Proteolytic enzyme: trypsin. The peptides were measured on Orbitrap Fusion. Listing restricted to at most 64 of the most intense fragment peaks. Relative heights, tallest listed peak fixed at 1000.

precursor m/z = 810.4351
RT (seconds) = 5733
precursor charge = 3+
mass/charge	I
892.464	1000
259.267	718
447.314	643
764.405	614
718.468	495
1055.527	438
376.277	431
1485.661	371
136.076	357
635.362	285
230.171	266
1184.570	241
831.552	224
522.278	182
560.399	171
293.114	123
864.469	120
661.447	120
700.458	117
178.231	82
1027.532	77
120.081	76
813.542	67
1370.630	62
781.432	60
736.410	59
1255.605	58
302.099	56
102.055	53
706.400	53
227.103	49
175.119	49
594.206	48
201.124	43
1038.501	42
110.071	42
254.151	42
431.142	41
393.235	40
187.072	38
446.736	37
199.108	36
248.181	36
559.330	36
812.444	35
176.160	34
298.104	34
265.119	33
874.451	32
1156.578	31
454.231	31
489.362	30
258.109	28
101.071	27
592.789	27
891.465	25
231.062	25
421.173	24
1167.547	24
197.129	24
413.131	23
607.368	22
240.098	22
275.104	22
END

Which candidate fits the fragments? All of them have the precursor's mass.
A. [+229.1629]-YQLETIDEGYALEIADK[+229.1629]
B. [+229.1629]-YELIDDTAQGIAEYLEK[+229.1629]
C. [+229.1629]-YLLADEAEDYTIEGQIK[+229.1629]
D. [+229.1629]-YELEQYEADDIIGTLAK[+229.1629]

It's D: [+229.1629]-YELEQYEADDIIGTLAK[+229.1629].

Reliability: 0.99
Identified fragments: b(5) (892.464), y(2) (447.314), b(4) (764.405), y(5) (718.468), b(6) (1055.527), y(1) (376.277), b(10) (1485.661), Y immonium (136.076), b(3) (635.362), tag ion (230.171), b(7) (1184.570), y(6) (831.552), b(2) (522.278), y(3) (560.399), internal-YE (293.114), a(5) (864.469), y(4) (661.447), y(5)-H2O (700.458), a(6) (1027.532), y(6)-H2O (813.542), b(9) (1370.630), a(4) (736.410), b(8) (1255.605), internal-ADD (302.099), E immonium (102.055), b(6)-NH3 (1038.501), internal-EADD (431.142), b(1) (393.235), internal-AD (187.072), internal-YE-CO (265.119), b(5)-H2O (874.451), a(7) (1156.578), internal-EQ (258.109), Q immonium (101.071), internal-DD (231.062), internal-EQY (421.173), b(7)-NH3 (1167.547), a(3) (607.368), internal-EQ-H2O (240.098), internal-YE-H2O (275.104)